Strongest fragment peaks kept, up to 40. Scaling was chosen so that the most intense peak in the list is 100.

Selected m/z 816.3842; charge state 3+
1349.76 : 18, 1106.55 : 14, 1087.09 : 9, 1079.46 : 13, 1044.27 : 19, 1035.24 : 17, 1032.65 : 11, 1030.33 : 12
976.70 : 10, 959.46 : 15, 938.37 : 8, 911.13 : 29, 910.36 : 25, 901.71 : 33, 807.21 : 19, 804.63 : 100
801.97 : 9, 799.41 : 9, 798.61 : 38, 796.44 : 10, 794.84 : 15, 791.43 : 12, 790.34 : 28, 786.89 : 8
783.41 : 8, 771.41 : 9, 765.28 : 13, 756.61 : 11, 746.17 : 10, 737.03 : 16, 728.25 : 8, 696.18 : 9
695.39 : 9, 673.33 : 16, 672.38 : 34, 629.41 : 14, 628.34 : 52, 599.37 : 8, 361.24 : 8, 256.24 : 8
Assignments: y3 at 361.24; y6 at 628.34; y8 at 938.37; y11^2 at 599.37; y14^2 at 765.28; b9 at 1106.55; b16^2 at 910.36; b19^2 at 1044.27; b20^2 at 1079.46; b16-18^2 at 901.71; b19-18^2 at 1035.24; y6 iso1 at 629.41
Ranking:
1. KDLYANNVM(+57.02)SGGTTM(+15.99)YPGIADR (less likely)
2. (+57.02)-KDLYANNVMSGGTTM(+15.99)YPGIADR (less likely)
3. K(+57.02)DLYANNVMSGGTTM(+15.99)YPGIADR (less likely)
Same sequence; the site is what is uncertain.
Measured neutral mass: 2446.131 Da

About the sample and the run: The origin of the sample is Mus musculus. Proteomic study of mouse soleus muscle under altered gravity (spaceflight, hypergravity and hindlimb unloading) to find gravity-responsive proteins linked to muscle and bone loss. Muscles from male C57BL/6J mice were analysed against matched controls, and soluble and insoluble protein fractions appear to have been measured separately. Proteins were subjected to digestion with trypsin. The instrument in this experiment was LTQ Orbitrap Elite; ions were fragmented by CID. Low-resolution MS/MS; allow 0.5 m/z on fragment masses.